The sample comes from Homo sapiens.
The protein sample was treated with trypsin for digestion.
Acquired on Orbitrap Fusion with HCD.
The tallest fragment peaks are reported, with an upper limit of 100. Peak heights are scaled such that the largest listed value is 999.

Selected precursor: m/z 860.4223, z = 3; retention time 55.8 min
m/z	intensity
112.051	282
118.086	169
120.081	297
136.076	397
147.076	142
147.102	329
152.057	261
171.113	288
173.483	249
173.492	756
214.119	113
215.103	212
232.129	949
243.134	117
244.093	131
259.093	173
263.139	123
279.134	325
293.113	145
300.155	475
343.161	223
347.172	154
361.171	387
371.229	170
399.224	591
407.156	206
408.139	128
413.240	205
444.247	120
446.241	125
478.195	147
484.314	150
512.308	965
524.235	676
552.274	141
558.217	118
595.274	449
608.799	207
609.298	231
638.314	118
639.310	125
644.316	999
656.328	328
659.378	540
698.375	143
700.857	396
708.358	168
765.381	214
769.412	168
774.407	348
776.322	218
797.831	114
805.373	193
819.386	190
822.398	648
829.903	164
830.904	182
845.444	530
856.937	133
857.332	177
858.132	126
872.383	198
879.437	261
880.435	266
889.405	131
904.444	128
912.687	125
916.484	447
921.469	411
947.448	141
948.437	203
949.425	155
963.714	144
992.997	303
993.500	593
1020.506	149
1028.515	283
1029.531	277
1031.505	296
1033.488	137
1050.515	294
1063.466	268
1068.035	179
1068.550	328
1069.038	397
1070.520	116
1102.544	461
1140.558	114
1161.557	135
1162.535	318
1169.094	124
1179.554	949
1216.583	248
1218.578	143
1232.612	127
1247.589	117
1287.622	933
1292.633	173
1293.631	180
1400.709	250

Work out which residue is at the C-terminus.
Valine [V].

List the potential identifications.
#1 VAEVLFDAADANAIEEVNLAYENV - 0.99

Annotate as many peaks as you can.
118.086 y1
232.129 y2
361.171 y3
524.235 y4
595.274 y5
708.358 y6
822.398 y7
921.469 y8
1050.515 y9
1179.554 y10
1292.633 y11
171.113 b2
300.155 b3
399.224 b4
512.308 b5
659.378 b6
774.407 b7
845.444 b8
916.484 b9
1031.505 b10
1102.544 b11
1216.583 b12
1287.622 b13
1400.709 b14
214.119 y2-H2O
215.103 y2-NH3
343.161 y3-H2O
805.373 y7-NH3
904.444 y8-NH3
1033.488 y9-NH3
1162.535 y10-NH3
371.229 a4
484.314 a5
243.134 internal IE
244.093 internal EN
259.093 internal EE
293.113 internal YE
407.156 internal YEN
413.240 internal AEVL
478.195 internal AYEN
120.081 immonium F
136.076 immonium Y
1293.631 y11 iso1

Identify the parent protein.
Cytoplasmic dynein 1 heavy chain 1 (DYNC1H1, Q14204), residues 507 to 530.